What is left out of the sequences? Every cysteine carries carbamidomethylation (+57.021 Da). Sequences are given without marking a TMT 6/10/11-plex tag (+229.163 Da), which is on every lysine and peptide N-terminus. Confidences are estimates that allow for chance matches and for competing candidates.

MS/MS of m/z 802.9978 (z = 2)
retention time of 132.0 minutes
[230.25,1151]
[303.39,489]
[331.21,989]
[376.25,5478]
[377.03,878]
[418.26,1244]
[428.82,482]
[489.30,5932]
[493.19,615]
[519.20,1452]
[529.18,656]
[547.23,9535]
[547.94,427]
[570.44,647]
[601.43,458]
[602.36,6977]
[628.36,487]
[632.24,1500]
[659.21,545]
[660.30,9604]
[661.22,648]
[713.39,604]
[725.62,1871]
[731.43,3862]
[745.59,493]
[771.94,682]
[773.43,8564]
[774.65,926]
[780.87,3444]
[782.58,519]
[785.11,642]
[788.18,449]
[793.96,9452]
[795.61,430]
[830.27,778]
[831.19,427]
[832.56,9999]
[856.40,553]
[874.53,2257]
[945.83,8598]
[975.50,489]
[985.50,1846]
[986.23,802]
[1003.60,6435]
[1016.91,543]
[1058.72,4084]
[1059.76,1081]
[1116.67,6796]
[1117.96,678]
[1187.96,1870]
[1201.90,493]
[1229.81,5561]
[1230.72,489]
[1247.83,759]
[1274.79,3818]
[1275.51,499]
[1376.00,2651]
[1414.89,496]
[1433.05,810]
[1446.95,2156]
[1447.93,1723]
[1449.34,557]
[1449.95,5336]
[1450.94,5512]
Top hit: TSEIITELLK (99%)
Mass error: +0.5 ppm; Explained intensity: 76%; Bond coverage: 9 of 9; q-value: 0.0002; Taxon: Paratrimastix pyriformis; Order not shown by the fragments: none
Peak identities: {"a1": 303.39, "b1": 331.21, "y1": 376.25, "b2": 418.26, "y2": 489.30, "a3": 519.20, "b3-H2O": 529.18, "b3": 547.23, "y3": 602.36, "a4": 632.24, "b4": 660.30, "b4 iso1": 661.22, "y4-H2O": 713.39, "y4": 731.43, "a5": 745.59, "b5": 773.43, "p-H2O++": 793.96, "y5": 832.56, "b6-H2O": 856.40, "b6": 874.53, "y6": 945.83, "a7": 975.50, "b7-H2O": 985.50, "b7": 1003.60, "y7": 1058.72, "y7 iso1": 1059.76, "b8": 1116.67, "y8": 1187.96, "b9": 1229.81, "b9 iso1": 1230.72, "y9": 1274.79}

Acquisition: Biological source: Paratrimastix pyriformis. Recorded for this sample: material: cells; tmt channels: differential centrifugation subcellular fractions (LOPIT). The proteins were cleaved with trypsin. Instrument = Orbitrap Fusion; fragmentation = CID. Fragment tolerance: 0.5 m/z.